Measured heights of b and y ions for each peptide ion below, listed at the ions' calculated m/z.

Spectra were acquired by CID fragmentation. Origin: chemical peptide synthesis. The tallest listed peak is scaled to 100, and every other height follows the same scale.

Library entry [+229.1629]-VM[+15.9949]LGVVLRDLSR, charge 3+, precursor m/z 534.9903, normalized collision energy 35
375.2350=50 (y3)
507.8064=50 (y9++)
614.8679=100 (b9++)
714.9259=25 (b11++)

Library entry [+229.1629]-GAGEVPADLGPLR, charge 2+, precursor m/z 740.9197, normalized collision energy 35
287.1917=2 (b1)
358.2288=2 (b2)
415.2502=2 (b3)
442.2773=2 (y4)
544.2928=18 (b4)
555.3613=100 (y5)
597.8275=3 (y12++)
643.3613=20 (b5)
670.3882=1 (y6)
811.4511=2 (b7)
838.4781=11 (y8)
926.4781=73 (b8)
937.5466=7 (y9)
1039.5621=4 (b9)
1066.5891=1 (y10)
1096.5836=4 (b10)
1123.6106=4 (y11)
1194.6477=1 (y12)
1306.7205=2 (b12)

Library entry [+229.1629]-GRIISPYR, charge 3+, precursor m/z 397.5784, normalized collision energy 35
175.1190=40 (y1)
218.1212=12 (y3++)
222.1500=57 (b2++)
261.6372=6 (y4++)
278.6920=9 (b3++)
287.1917=9 (b1)
335.2341=11 (b4++)
338.1823=10 (y2)
374.7213=8 (y6++)
378.7501=100 (b5++)
427.2765=18 (b6++)
435.2350=59 (y3)
443.2928=5 (b2)
452.7718=3 (y7++)
508.8082=90 (b7++)
522.2671=78 (y4)
556.3768=1 (b3)
635.3511=19 (y5)
669.4609=1 (b4)
748.4352=14 (y6)

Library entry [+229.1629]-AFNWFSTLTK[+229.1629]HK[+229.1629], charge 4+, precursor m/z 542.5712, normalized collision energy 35
257.1710=4 (y2++)
301.2073=2 (b1)
324.5516=2 (y4+++)
362.2463=3 (y5+++)
376.2757=11 (y1)
395.9288=6 (y6+++)
424.9395=13 (y7+++)
435.7999=9 (y3++)
448.2757=10 (b2)
473.9623=10 (y8+++)
486.3238=44 (y4++)
513.3347=19 (y2)
535.9888=2 (y9+++)
562.3187=15 (b3)
593.3896=25 (y6++)
598.0031=8 (b11+++)
636.9056=100 (y7++)
710.4398=19 (y8++)
748.3979=32 (b4)
827.9715=4 (b10++)
895.4664=5 (b5)
896.5010=3 (b11++)
982.4984=2 (b6)
1083.5461=2 (b7)
1084.7242=1 (y5)

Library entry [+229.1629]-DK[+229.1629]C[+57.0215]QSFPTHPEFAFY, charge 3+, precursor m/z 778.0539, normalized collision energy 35
329.1496=9 (y2)
345.1971=18 (b1)
495.7758=9 (b4++)
539.2918=27 (b5++)
547.2551=18 (y4)
612.8260=64 (b6++)
661.3524=18 (b7++)
702.4550=18 (b2)
711.8762=100 (b8++)
735.8381=9 (y12++)
780.4057=100 (b9++)
893.4534=55 (b11++)
966.9875=18 (b12++)
994.4824=27 (y14++)
1002.5061=55 (b13++)
1076.0403=18 (b14++)
1108.5098=9 (y9)
1224.6448=18 (b6)

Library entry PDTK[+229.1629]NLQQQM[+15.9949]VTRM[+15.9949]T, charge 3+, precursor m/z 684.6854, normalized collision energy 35
314.1347=12 (b3)
336.1999=12 (b4++)
385.6804=12 (y6++)
393.2214=12 (b5++)
423.2020=19 (y3)
449.7097=44 (y7++)
513.7390=25 (y8++)
524.2497=38 (y4)
577.7682=31 (y9++)
623.3181=56 (y5)
634.3103=19 (y10++)
641.8513=100 (b9++)
671.3926=19 (b4)
715.3690=19 (b10++)
764.9032=12 (b11++)
770.3535=25 (y6)
785.4355=19 (b5)
815.4270=12 (b12++)
893.4776=50 (b13++)
898.5195=62 (b6)
920.4846=19 (y13++)
1026.4707=56 (y8)
1154.6367=25 (b8)

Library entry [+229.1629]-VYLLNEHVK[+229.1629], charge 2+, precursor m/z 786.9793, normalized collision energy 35
329.2386=44 (b1)
376.2757=100 (y1)
428.2479=1 (y5++)
475.3441=66 (y2)
484.7899=6 (y6++)
492.3019=67 (b2)
541.3320=4 (y7++)
549.8109=12 (b7++)
599.3451=6 (b8++)
605.3860=83 (b3)
612.4031=89 (y3)
622.8636=21 (y8++)
718.4701=68 (b4)
741.4457=34 (y4)
832.5130=44 (b5)
855.4886=87 (y5)
961.5556=93 (b6)
968.5726=72 (y6)
1081.6567=47 (y7)
1098.6145=65 (b7)
1197.6830=56 (b8)
1244.7201=79 (y8)

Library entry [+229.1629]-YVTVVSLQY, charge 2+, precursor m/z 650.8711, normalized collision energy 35
310.1397=33 (y2)
423.2238=11 (y3)
492.3019=6 (b2)
510.2558=31 (y4)
593.3496=11 (b3)
609.3243=14 (y5)
692.4180=28 (b4)
791.4865=100 (b5)
878.5185=47 (b6)
991.6025=75 (b7)
1119.6611=6 (b8)

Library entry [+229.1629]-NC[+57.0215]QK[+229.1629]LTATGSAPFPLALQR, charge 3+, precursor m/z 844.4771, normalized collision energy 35
303.1775=2 (y2)
344.2131=6 (b1)
416.2616=4 (y3)
422.7556=1 (y7++)
471.2820=2 (y8++)
487.2987=7 (y4)
495.2838=16 (b4++)
504.2438=7 (b2)
506.8005=2 (y9++)
550.3166=1 (y10++)
551.8258=22 (b5++)
578.8273=3 (y11++)
600.3828=8 (y5)
602.3496=38 (b6++)
629.3511=6 (y12++)
632.3024=6 (b3)
637.8682=24 (b7++)
664.8697=3 (y13++)
688.3920=40 (b8++)
697.4355=29 (y6)
715.3936=8 (y14++)
716.9028=32 (b9++)
760.4188=73 (b10++)
771.9355=10 (y15++)
795.9373=100 (b11++)
917.9979=24 (b13++)
941.5567=92 (y8)
950.5645=6 (y16++)
966.5243=4 (b14++)
989.5602=4 (b4)
1012.5938=18 (y9)
1014.5938=9 (y17++)
1023.0663=13 (b15++)
1058.5848=11 (b16++)
1094.6091=11 (y18++)
1099.6259=13 (y10)
1102.6443=4 (b5)
1115.1270=8 (b17++)
1156.6473=28 (y11)
1179.1562=18 (b18++)
1203.6920=3 (b6)
1257.6949=16 (y12)
1274.7291=3 (b7)
1328.7321=12 (y13)
1375.7767=1 (b8)
1429.7798=9 (y14)
1432.7982=1 (b9)
1519.8303=1 (b10)
1542.8639=2 (y15)
1590.8674=3 (b11)

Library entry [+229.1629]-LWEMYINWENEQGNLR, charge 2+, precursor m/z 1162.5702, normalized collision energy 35
343.2543=5 (b1)
459.2674=10 (y4)
529.3336=25 (b2)
587.3260=25 (y5)
630.2918=5 (y10++)
658.3762=55 (b3)
686.8339=10 (y11++)
768.3655=15 (y12++)
789.4167=50 (b4)
830.4115=35 (y7)
833.8857=5 (y13++)
898.4070=15 (y14++)
952.4800=65 (b5)
959.4541=15 (y8)
991.4467=20 (y15++)
1065.5641=40 (b6)
1145.5334=100 (y9)
1179.6069=15 (b7)
1259.5763=45 (y10)
1365.6863=20 (b8)
1372.6604=50 (y11)
1494.7289=15 (b9)
1535.7238=45 (y12)
1666.7642=35 (y13)
1737.8145=15 (b11)
1795.8068=10 (y14)
1865.8730=5 (b12)
1981.8861=15 (y15)

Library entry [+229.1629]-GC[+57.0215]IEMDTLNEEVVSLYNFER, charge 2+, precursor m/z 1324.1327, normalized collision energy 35
447.2223=11 (b2)
451.2299=2 (y3)
560.3064=10 (b3)
565.2729=5 (y4)
689.3490=31 (b4)
728.3362=13 (y5)
806.4043=2 (y13++)
820.3895=13 (b5)
841.4203=9 (y6)
928.4523=37 (y7)
935.4164=100 (b6)
979.9619=2 (y16++)
1027.5208=30 (y8)
1036.4641=17 (b7)
1044.4832=3 (y17++)
1126.5891=27 (y9)
1149.5481=19 (b8)
1255.6317=23 (y10)
1263.5911=18 (b9)
1384.6743=12 (y11)
1392.6337=18 (b10)
1498.7173=25 (y12)
1521.6763=21 (b11)
1611.8013=12 (y13)
1620.7446=27 (b12)
1712.8490=67 (y14)
1719.8131=24 (b13)
1806.8451=5 (b14)
1827.8760=15 (y15)
1919.9292=1 (b15)
1958.9164=16 (y16)

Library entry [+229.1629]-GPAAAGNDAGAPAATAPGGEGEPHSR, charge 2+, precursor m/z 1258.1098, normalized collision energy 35
455.2816=8 (b3)
496.2627=27 (y4)
526.3187=14 (b4)
597.3558=8 (b5)
654.3773=3 (b6)
682.3267=15 (y6)
768.4202=11 (b7)
811.3693=5 (y7)
868.3907=6 (y8)
883.4471=100 (b8)
925.4122=6 (y9)
954.4843=21 (b9)
959.9355=2 (y21++)
1011.5057=21 (b10)
1022.4650=76 (y10)
1082.5428=69 (b11)
1093.5021=19 (y11)
1115.0176=7 (y25++)
1171.0540=6 (b25++)
1179.5956=8 (b12)
1194.5498=24 (y12)
1265.5869=10 (y13)
1321.6698=12 (b14)
1336.6240=4 (y14)
1422.7175=15 (b15)
1433.6768=72 (y15)
1493.7546=42 (b16)
1504.7139=6 (y16)
1561.7354=19 (y17)
1590.8074=1 (b17)
1632.7725=100 (y18)
1647.8289=3 (b18)
1704.8502=2 (b19)
1747.7994=11 (y19)
1833.8928=8 (b20)
1861.8423=3 (y20)
1918.8638=13 (y21)